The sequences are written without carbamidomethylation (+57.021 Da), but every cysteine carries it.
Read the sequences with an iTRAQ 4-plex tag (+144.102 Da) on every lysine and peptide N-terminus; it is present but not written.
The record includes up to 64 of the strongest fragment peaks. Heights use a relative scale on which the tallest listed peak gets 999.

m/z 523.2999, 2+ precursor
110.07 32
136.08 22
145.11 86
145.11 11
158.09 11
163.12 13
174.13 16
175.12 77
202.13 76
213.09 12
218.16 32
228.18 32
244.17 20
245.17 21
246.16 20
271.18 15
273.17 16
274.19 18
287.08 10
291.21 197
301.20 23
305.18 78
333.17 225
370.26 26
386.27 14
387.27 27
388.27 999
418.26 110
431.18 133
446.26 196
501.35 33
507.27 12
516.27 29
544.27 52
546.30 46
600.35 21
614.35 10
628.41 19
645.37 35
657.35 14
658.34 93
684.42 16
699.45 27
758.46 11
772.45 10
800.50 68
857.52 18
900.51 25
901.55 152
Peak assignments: y1 +K = 291.21, y2 +P = 388.27, y4 +PD = 600.35, b1 +G = 202.13, b2 +M = 333.17, b3 +L = 446.26, b5 +PD = 658.34, y1-NH3 = 274.19, y2-H2O = 370.26, a1 = 174.13, a2 = 305.18, a3 = 418.26, internal-PD = 213.09, intact tag = 145.11
Peptide: GMLPDPK (confident)
Elemental formula: C41[13C]6H80N10[15N]2O12S | Calculated monoisotopic mass: 1044.5881 Da | Matched intensity: 66% | Bond coverage: 5 of 6 | Measured neutral mass: 1044.585 Da | Order not fixed by the main ion series: P4-D5

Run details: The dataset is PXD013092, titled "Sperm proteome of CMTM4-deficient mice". Origin (species): Mus musculus. Conditions of this sample: material: sperm; itraq mix: Cmtm4 knockout and wild type. Protein cleavage by trypsin. Instrument for these spectra: Q Exactive.